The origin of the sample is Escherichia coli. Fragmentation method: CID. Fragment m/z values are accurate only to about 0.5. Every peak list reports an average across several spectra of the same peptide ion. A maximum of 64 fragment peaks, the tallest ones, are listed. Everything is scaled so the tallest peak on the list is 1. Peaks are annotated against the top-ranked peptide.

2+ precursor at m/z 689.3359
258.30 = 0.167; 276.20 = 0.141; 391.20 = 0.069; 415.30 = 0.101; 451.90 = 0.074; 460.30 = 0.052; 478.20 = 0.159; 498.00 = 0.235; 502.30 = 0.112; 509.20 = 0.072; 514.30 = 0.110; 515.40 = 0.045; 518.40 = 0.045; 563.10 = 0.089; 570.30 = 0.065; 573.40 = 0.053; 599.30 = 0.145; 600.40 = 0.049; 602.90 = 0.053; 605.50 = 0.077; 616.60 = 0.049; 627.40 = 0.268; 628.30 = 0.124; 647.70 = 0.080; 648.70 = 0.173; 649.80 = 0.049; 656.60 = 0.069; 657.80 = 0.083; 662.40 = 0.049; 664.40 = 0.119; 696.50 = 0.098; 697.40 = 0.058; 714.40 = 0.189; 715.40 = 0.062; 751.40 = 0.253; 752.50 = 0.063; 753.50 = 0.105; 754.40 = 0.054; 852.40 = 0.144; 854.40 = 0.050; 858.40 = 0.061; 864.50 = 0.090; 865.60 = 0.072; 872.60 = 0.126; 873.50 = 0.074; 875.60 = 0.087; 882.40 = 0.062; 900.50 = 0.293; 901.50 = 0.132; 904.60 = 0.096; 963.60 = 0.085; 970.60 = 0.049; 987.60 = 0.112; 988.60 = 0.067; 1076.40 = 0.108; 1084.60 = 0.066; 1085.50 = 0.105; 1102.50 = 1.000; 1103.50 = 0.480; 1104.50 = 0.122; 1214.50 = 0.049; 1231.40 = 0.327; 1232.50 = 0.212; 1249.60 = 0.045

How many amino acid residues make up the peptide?
11 residues in total.

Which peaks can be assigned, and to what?
y2 at 276.20, y3 at 391.20, y4 at 478.20, y5 at 664.40, y6 at 751.40, y7 at 864.50, y8 at 963.60, b3 at 415.30, b4 at 514.30, b5 at 627.40, b6 at 714.40, b7 at 900.50, b8 at 987.60, b9 at 1102.50, b10 at 1231.40, y4-H2O at 460.30, b6-H2O at 696.50, b7-H2O at 882.40, b8-NH3 at 970.60, b9-H2O at 1084.60, b9-NH3 at 1085.50, b10-NH3 at 1214.50, a2 or y2-H2O at 258.30, b4 13C at 515.40, b5 13C at 628.30, b6 13C at 715.40, y6 13C at 752.50, b7 13C at 901.50, b8 13C at 988.60, b9 13C at 1103.50, b10 13C at 1232.50

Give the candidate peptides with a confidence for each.
* REEVLSWSDEK - confident